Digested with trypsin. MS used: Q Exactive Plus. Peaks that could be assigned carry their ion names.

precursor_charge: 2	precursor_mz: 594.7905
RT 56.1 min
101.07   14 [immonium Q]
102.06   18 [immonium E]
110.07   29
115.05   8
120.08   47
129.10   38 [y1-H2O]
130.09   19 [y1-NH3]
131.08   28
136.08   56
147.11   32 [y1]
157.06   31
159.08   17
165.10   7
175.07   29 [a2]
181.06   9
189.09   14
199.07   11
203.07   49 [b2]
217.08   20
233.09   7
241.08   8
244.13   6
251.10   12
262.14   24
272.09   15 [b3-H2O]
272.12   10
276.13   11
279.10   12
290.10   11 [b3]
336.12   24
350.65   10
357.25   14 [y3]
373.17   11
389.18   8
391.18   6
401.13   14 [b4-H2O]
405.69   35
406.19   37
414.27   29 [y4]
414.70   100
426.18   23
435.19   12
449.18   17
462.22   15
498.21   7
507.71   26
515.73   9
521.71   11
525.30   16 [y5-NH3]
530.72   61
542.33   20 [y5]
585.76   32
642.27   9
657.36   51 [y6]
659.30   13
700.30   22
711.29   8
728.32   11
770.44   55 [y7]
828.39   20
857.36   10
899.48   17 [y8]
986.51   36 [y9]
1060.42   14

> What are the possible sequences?
SDSELDQGPLK (confident, 99%)

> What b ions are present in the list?
b2 and b3.

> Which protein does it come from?
Uncharacterized protein (110675626, A0A6I8TTW8), residues 354 to 364.